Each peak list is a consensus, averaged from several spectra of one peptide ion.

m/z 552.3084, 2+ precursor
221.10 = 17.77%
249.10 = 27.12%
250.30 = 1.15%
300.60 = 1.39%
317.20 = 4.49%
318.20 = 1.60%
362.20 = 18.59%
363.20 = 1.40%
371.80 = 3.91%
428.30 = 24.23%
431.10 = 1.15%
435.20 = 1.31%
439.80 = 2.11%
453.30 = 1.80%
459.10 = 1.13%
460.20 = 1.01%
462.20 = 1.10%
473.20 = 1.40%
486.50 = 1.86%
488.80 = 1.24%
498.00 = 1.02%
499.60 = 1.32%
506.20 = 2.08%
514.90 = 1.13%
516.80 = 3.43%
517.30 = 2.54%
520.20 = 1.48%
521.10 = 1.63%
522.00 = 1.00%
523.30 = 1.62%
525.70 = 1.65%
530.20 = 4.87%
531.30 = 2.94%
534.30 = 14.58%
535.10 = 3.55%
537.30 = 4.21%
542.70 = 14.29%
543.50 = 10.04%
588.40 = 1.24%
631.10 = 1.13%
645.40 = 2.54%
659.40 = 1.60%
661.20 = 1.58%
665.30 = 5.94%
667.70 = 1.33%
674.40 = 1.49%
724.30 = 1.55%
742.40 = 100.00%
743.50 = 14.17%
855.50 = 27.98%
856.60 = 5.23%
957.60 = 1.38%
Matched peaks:
- y7, 645.40
- y8 +P, 742.40
- y8++, 371.80
- y9 +L, 855.50
- y9++, 428.30
- b2 +TF, 249.10
- b3 +L, 362.20
- a2, 221.10
- b3 isotope, 363.20
- y8 isotope, 743.50
- y9 isotope, 856.60
Call: TFLPGDGGLVK
Assignment confidence: high, 99%
Protein's organism: Schizosaccharomyces pombe; Residues whose order the peaks leave open: T1-F2, G5-K11

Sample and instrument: In terms of species, the sample is from Schizosaccharomyces pombe. MS/MS fragmentation: CID. Low-resolution MS/MS; allow 0.5 m/z on fragment masses.